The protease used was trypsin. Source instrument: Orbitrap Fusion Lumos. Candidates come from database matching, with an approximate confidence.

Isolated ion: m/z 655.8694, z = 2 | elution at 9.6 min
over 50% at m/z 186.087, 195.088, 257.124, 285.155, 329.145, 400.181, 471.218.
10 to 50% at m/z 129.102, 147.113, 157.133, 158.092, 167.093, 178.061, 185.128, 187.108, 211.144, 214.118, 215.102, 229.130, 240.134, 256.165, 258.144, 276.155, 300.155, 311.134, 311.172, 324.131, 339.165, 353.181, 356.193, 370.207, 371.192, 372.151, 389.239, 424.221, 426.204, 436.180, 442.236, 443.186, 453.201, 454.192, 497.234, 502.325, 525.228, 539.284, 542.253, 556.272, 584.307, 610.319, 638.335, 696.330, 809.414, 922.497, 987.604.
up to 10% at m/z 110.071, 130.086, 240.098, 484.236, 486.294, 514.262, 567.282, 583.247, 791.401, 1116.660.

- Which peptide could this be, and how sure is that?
  1) GHETSALLILEK 99%

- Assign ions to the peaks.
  {"147.11": "y_1", "276.16": "y_2", "389.24": "y_3", "502.33": "y_4", "987.60": "y_9", "1116.66": "y_10", "195.09": "b_2", "324.13": "b_3", "583.25": "b_6", "696.33": "b_7", "809.41": "b_8", "922.50": "b_9", "129.10": "y_1-H2O", "130.09": "y_1-NH3", "258.14": "y_2-H2O", "791.40": "b_8-H2O", "167.09": "a_2", "110.07": "H immonium"}

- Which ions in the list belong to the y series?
  y1, y2, y3, y4, y9 and y10.

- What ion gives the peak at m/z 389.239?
  At m/z 389.239: y_3, corresponding to the last 3 residues (LEK), charge 1+.

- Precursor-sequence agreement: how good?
  Taking 655.8694 as the calculated m/z, the error equals +0.1 ppm.

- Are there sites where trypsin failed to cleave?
  It has none.